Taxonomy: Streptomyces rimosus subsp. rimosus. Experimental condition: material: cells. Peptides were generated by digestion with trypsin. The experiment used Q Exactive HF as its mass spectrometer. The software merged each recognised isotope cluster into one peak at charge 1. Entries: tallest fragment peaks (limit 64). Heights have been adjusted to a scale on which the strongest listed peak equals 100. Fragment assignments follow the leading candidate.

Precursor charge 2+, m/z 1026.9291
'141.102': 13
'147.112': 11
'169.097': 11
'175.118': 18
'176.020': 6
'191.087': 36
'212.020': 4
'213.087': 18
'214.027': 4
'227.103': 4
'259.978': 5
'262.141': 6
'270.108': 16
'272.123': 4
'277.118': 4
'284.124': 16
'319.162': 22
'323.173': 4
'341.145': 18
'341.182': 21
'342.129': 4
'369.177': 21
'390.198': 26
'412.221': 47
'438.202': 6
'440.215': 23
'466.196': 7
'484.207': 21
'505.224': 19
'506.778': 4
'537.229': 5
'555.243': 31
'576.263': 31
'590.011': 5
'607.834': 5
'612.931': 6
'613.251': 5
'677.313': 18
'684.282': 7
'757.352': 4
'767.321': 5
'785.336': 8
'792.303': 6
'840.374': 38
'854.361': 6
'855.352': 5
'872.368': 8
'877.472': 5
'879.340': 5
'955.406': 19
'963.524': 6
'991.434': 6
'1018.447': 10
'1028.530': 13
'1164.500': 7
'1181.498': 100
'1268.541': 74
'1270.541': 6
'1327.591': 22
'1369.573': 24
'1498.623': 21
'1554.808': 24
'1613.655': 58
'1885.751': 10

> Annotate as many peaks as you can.
y11 at 1181.498; y12 at 1268.541; y15 at 1613.655; a5 at 412.221; y8 at 840.374; b6 at 555.243; y6 at 576.263; y4 at 390.198; y13 at 1369.573; b5 at 440.215; y3 at 319.162; int PDGVD at 484.207; int PDGV at 369.177; y14 at 1498.623; y5 at 505.224; y9 at 955.406; y7 at 677.313; b4 at 341.145; int PD at 213.087; int PDG at 270.108; b3 at 284.124; a2 at 141.102; y1 at 147.112; b2 at 169.097; b9 at 872.368; b8 at 785.336; b7 at 684.282; b9-H2O at 854.361; y2 at 262.141; int PDGVDE at 613.251; b8-H2O at 767.321; b6-H2O at 537.229; int DGV at 272.123; int PED at 342.129; int PE at 227.103

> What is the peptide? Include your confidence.
APDGVDETSPEDYTADAGDK
Estimated confidence: 0.99
Alternatives: -

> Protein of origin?
Symporter YodF (yodF1, A0ABY3Z0M9), residues 508 to 527.

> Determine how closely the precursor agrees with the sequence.
The theoretical m/z is 1026.9295, which gives an error of -0.3 ppm.

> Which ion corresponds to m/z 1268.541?
m/z 1268.541, ion y12, the last 12 residues (SPEDYTADAGDK), charge 1+.

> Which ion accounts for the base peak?
m/z 1181.498 corresponds to y11, i.e. the last 11 residues (PEDYTADAGDK), charge 1+.